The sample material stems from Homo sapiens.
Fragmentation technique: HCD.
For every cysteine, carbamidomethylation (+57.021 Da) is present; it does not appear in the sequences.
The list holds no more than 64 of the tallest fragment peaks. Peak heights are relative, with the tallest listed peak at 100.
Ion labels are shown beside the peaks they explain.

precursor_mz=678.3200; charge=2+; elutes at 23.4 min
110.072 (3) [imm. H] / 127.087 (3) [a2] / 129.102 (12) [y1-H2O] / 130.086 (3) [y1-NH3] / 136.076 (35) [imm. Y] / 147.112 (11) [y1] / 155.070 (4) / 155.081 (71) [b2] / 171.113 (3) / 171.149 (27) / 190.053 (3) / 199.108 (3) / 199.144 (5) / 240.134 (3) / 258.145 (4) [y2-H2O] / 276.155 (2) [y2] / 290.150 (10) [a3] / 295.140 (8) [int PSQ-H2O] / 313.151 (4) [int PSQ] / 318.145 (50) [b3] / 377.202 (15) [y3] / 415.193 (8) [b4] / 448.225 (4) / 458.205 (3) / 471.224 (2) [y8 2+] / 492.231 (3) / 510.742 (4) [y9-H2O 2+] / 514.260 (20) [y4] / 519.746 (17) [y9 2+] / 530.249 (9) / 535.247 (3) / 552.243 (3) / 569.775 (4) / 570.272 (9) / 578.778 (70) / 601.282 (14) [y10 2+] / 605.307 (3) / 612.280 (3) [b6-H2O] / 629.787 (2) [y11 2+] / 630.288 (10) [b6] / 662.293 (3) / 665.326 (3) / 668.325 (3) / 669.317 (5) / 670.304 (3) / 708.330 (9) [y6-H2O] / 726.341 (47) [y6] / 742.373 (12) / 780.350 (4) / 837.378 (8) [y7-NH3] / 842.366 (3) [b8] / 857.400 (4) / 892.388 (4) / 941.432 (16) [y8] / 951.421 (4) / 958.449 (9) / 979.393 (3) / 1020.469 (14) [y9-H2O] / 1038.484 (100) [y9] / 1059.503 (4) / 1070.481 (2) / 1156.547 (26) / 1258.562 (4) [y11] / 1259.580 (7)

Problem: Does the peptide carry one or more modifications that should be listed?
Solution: No.

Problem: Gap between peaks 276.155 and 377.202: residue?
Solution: The gap comes to 101.047. The residue that fits is threonine (T), residue mass 101.048.

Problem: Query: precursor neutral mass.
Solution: 1354.625 Da; that is (m/z − 1.00728) times 2.

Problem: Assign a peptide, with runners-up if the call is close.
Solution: PGYPSQPDHTEK
Confidence in the match: 0.99

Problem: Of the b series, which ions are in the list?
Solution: b2, b3, b4, b6 and b8.